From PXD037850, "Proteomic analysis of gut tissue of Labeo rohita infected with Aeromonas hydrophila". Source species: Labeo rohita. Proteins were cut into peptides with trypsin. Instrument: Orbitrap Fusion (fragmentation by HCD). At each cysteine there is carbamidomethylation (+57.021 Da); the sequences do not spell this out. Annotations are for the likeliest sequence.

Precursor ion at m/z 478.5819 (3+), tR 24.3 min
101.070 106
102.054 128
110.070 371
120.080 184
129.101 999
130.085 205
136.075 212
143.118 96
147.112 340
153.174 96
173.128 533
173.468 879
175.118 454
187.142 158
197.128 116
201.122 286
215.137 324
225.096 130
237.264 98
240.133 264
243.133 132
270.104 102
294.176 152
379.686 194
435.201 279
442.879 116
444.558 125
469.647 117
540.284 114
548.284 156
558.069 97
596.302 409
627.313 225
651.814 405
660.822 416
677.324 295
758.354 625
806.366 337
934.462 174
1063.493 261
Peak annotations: 102.054 immonium E, 175.118 y1, 215.137 a2, 243.133 b2, 435.201 y3, 548.284 y4, 596.302 y9²⁺, 651.814 y10-H2O²⁺, 660.822 y10²⁺, 677.324 y5, 806.366 y6, 934.462 y7, 1063.493 y8
Suggested sequence: IEKEKEELMER
Confidence: very high
PTMs: none | Chemical formula: C60H104N16O22S | Error: +0.5 ppm | Bonds covered: 9 of 10 | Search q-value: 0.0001 | Order not shown by the fragments: M9-E10